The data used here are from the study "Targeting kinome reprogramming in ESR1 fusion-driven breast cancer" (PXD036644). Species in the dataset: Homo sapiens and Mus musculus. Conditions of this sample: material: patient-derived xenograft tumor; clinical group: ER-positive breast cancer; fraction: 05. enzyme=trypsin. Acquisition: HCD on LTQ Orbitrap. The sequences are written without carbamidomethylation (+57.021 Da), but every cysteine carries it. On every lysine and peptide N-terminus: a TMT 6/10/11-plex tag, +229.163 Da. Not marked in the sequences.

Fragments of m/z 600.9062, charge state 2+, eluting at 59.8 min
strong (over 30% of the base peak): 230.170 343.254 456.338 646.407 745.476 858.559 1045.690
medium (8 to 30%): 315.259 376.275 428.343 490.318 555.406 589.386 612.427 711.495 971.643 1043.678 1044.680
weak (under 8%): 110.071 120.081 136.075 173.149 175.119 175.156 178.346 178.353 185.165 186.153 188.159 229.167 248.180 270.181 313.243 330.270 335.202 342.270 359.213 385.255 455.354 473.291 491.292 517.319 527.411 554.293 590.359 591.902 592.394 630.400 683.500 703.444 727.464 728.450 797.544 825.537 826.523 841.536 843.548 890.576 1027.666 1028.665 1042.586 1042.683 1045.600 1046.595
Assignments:
376.275 → y1 +K
490.318 → y2 +N
589.386 → y3 +V
646.407 → y4 +G
745.476 → y5 +V
858.559 → y6 +I
343.254 → b1 +L
456.338 → b2 +I
555.406 → b3 +V
612.427 → b4 +G
711.495 → b5 +V
825.537 → b6 +N
473.291 → y2-NH3
728.450 → y5-NH3
841.536 → y6-NH3
315.259 → a1
428.343 → a2
527.411 → a3
683.500 → a5
797.544 → a6
591.902 → precursor-H2O++
592.394 → precursor-NH3++
270.181 → internal IVG
230.170 → whole tag
Leading candidate: LIVGVNK
Chance of being right: 98%
Molecular formula: C50[13C]8H103N11[15N]2O13
Precursor error: -2.4 ppm
Bonds covered: 6 of 6